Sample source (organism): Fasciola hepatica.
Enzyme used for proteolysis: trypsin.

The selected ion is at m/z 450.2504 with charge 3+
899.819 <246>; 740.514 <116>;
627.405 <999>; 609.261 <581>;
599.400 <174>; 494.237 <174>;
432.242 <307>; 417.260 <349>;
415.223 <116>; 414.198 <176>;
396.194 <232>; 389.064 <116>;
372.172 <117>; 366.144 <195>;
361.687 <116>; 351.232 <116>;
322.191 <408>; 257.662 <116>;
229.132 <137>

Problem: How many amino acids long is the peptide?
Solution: It contains 11 residues.

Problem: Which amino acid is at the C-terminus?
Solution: R = arginine.

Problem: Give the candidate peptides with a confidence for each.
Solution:
1) FRIPILDGDFR [very strong]

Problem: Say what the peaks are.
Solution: y2 = 322.191, y4 = 494.237, y5 = 609.261, b3 = 417.260, b4++ = 257.662, b5 = 627.405

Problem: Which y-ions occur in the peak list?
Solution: y2, y4 and y5.